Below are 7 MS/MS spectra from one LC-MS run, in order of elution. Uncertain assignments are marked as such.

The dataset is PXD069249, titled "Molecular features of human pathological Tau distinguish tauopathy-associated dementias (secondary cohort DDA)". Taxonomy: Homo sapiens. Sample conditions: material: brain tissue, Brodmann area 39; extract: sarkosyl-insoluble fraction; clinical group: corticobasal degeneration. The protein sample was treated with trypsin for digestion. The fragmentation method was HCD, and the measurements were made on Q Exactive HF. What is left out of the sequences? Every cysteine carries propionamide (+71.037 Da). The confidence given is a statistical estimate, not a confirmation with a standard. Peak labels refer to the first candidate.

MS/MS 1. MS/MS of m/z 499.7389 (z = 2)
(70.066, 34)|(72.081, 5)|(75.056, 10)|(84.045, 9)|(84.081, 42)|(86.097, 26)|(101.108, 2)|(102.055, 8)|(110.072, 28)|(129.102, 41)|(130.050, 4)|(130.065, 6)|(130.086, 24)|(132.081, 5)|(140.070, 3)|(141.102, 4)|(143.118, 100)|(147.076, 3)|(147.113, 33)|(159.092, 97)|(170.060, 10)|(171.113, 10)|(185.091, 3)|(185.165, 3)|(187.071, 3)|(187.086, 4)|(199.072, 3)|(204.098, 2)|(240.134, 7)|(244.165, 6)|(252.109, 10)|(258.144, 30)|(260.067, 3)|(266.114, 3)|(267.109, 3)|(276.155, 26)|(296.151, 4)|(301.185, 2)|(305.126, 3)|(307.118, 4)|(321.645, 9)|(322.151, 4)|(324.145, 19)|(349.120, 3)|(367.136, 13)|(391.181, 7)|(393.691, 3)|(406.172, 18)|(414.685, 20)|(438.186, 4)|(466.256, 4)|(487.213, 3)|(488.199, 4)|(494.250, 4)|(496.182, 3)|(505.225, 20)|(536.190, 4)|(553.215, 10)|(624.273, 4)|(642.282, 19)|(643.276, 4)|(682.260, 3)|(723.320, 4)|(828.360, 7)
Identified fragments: 147.113 is y1 +K, 276.155 is y2 +E, 391.181 is y3 +N[Deamidated], 505.225 is y4 +N, 642.282 is y5 +H, 321.645 is y5²⁺, 828.360 is y6 +W, 414.685 is y6²⁺, 171.113 is b2 +GI, 494.250 is b4 +WH, 723.320 is b6 +NN[Deamidated], 129.102 is y1-H2O, 130.086 is y1-NH3, 258.144 is y2-H2O, 487.213 is y4-H2O, 488.199 is y4-NH3, 624.273 is y5-H2O, 406.172 is y6-NH3²⁺, 143.118 is a2, 466.256 is a4, 252.109 is internal HN, 296.151 is internal WH-CO, 324.145 is internal WH, 367.136 is internal HNN[Deamidated], 438.186 is internal WHN, 496.182 is internal HNN[Deamidated]E, 553.215 is internal WHNN[Deamidated], 84.045 is imm(E-H2O), 84.081 is imm(K-NH3), 86.097 is imm(L/I), 101.108 is imm(K), 102.055 is imm(E), 110.072 is imm(H), 159.092 is imm(W)
Leading candidate: GIWHNN[Deamidated]EK
Assignment confidence: 0.95
PTMs: deamidation on N6 | Molecular formula: C44H63N13O14 | Protein: Creatine kinase U-type, mitochondrial (CKMT1A, P12532)

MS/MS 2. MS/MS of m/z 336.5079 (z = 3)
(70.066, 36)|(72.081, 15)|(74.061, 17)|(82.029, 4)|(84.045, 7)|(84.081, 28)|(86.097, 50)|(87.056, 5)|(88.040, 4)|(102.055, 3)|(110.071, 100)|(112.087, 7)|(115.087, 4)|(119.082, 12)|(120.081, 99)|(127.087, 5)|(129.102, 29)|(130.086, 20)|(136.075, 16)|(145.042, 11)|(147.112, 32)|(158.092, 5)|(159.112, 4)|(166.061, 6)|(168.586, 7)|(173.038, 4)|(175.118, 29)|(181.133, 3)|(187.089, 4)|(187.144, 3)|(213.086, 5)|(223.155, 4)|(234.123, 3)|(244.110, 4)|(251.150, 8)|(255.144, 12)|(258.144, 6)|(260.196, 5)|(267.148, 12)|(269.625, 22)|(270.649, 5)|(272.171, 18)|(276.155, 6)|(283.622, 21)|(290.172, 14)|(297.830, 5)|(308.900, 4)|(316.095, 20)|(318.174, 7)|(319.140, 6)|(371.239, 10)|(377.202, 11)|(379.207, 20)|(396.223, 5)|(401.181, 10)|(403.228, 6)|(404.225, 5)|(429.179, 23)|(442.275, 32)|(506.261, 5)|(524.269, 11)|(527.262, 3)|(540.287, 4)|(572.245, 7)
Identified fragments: 175.118 is y1 +R, 272.171 is y2 +P, 371.239 is y3 +V, 442.275 is y4 +A, 290.172 is y5²⁺ +H, 316.095 is b3 +M[Oxidation]AD[Dehydrated], 429.179 is b4 +L, 283.622 is b5²⁺ +H, 319.140 is b6²⁺ +A, 158.092 is y1-NH3, 255.144 is y2-NH3, 401.181 is a4, 223.155 is internal LH-CO, 251.150 is internal LH, 70.066 is imm(P), 72.081 is imm(V), 86.097 is imm(L/I), 110.071 is imm(H), 112.087 is imm(R-NH3)
Leading candidate: M[Oxidation]AD[Dehydrated]LHAVPR
Assignment confidence: 0.75

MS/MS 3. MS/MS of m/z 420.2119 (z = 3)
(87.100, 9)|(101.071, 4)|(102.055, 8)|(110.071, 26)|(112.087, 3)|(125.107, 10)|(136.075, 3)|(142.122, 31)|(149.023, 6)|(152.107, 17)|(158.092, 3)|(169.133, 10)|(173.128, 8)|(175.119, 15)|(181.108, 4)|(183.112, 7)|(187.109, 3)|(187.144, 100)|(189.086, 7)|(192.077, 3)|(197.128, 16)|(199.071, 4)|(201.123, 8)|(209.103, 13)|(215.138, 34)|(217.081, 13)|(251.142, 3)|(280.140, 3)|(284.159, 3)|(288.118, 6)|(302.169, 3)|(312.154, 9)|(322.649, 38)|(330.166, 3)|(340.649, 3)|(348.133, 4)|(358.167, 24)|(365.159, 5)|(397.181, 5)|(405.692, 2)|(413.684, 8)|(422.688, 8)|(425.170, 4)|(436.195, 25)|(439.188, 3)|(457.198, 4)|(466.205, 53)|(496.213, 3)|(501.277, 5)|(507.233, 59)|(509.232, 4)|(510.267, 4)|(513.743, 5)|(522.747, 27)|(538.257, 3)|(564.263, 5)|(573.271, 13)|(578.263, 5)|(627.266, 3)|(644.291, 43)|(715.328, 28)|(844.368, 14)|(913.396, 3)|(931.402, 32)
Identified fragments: none made
Leading candidate: no peptide assigned

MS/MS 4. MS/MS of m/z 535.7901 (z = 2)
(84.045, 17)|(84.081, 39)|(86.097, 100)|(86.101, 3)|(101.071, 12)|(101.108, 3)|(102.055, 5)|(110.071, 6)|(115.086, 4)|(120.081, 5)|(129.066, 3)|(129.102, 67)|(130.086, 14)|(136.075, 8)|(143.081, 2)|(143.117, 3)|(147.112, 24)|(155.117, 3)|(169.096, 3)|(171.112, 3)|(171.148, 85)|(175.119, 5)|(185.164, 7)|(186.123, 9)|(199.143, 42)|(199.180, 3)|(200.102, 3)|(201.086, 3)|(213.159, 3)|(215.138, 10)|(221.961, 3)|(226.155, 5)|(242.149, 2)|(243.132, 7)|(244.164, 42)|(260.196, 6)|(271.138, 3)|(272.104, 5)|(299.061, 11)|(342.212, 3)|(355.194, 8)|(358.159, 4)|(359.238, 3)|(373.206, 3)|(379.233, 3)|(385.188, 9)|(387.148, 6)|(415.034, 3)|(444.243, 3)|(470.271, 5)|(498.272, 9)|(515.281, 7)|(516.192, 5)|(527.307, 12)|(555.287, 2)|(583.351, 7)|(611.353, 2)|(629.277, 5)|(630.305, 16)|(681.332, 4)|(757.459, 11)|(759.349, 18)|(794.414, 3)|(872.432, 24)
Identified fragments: 147.112 is y1 +K, 244.164 is y2 +P, 373.206 is y3 +E, 444.243 is y4 +A, 515.281 is y5 +A, 630.305 is y6 +D, 759.349 is y7 +E, 872.432 is y8 +I, 199.143 is b2 +VV, 129.102 is y1-H2O, 130.086 is y1-NH3, 226.155 is y2-H2O, 355.194 is y3-H2O, 171.148 is a2, 115.086 is internal AA-CO, 143.081 is internal AA, 185.164 is internal VI-CO, 201.086 is internal AE, 213.159 is internal VI, 215.138 is internal IE-CO, 243.132 is internal IE, 358.159 is internal IED, 387.148 is internal EDAA, 84.045 is imm(E-H2O), 84.081 is imm(K-NH3), 86.097 is imm(L/I), 101.108 is imm(K), 102.055 is imm(E)
Leading candidate: VVIEDAAEPK
Assignment confidence: 0.99
PTMs: none | Molecular formula: C47H79N11O17 | Protein: Paralemmin-1 (PALM, O75781) | Cleavage: one end was not made by the enzyme

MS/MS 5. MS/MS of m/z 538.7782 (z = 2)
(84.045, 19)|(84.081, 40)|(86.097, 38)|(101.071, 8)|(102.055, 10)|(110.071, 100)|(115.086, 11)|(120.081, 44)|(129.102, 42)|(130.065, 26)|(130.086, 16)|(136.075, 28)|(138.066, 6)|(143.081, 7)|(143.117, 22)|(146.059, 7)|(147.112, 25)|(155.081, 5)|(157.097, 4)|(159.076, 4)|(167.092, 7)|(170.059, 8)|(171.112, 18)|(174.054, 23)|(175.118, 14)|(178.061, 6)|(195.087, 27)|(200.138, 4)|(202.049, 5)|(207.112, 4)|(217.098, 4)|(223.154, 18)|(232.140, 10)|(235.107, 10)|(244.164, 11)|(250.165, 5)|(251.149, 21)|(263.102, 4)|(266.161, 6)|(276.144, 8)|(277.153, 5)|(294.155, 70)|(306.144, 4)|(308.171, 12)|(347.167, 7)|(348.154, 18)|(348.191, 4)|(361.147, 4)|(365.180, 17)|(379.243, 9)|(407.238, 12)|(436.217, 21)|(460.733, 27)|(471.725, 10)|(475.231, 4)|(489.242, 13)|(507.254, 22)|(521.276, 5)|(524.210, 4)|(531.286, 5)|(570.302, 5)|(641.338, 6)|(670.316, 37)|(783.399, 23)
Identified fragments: 147.112 is y1 +K, 365.180 is y2 +W[Dioxidation], 436.217 is y3 +A, 507.254 is y4 +A, 670.316 is y5 +Y, 783.399 is y6 +L, 460.733 is y7²⁺ +H, 489.242 is y8²⁺ +G, 157.097 is b2 +VG, 294.155 is b3 +H, 407.238 is b4 +L, 570.302 is b5 +Y, 641.338 is b6 +A, 130.086 is y1-NH3, 348.154 is y2-NH3, 276.144 is b3-H2O, 129.102 is a2, 266.161 is a3, 379.243 is a4, 115.086 is internal AA-CO, 143.081 is internal AA, 167.092 is internal GH-CO, 195.087 is internal GH, 207.112 is internal YA-CO, 223.154 is internal HL-CO, 235.107 is internal YA, 251.149 is internal HL, 277.153 is internal LY, 306.144 is internal YAA, 308.171 is internal GHL, 348.191 is internal LYA, 361.147 is internal AAW[Dioxidation], 524.210 is internal YAAW[Dioxidation], 84.081 is imm(K-NH3), 86.097 is imm(L/I), 110.071 is imm(H), 136.075 is imm(Y)
Leading candidate: VGHLYAAW[Dioxidation]K
Assignment confidence: 0.90
PTMs: dioxidation on W8 | Molecular formula: C51H73N13O13 | Protein: Hyaluronan and proteoglycan link protein 2 (HAPLN2, Q9GZV7)

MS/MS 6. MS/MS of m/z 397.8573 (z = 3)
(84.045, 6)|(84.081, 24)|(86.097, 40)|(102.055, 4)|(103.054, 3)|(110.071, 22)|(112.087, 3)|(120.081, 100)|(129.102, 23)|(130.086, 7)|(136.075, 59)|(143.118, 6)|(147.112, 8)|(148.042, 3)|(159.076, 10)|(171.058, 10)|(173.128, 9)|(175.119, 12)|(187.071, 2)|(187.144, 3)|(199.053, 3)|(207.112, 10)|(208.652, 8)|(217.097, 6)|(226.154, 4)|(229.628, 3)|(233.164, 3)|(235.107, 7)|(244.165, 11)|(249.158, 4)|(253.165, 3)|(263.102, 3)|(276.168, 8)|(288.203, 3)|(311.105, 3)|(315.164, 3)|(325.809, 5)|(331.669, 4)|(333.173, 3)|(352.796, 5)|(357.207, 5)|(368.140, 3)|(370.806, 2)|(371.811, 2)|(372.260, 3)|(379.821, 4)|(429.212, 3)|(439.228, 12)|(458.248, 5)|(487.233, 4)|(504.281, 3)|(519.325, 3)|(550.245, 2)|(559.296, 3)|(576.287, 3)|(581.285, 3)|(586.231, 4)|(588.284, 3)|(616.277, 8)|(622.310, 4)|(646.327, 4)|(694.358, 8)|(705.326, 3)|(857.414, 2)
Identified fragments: none made
Leading candidate: no confident match

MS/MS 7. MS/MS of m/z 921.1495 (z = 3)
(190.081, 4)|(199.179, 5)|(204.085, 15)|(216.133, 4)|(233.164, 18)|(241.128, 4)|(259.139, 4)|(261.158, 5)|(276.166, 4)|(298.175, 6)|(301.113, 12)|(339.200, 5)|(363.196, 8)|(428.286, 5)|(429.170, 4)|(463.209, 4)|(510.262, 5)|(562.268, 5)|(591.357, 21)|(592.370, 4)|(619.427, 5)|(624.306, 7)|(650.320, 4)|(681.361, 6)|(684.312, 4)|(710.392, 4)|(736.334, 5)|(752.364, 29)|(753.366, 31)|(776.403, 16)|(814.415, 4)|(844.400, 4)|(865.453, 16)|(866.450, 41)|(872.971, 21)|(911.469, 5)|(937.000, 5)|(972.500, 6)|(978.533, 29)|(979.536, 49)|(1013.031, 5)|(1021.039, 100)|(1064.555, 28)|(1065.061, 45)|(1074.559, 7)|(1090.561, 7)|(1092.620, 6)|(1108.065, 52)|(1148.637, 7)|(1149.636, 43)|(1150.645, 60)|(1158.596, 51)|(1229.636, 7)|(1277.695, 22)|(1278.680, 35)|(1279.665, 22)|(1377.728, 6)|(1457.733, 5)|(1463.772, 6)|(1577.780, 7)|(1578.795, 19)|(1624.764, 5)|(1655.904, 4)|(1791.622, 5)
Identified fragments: 591.357 is y5, 872.971 is y17²⁺, 937.000 is y18²⁺ +Q, 972.500 is y19²⁺ +A, 1021.039 is y20²⁺ +P, 1064.555 is y21²⁺ +S, 1108.065 is y22²⁺ +S, 1158.596 is y23²⁺ +T, 844.400 is b18²⁺, 1278.680 is y25-NH3²⁺, 1065.061 is y21²⁺ 13C
Leading candidate: VSTRTSSPAQGAEASVSALRPDLGFVR with an M+2 precursor
Assignment confidence: 0.90
PTMs: none | Molecular formula: C117H195N37O40 | Protein: Plasmolipin (PLLP, Q9Y342)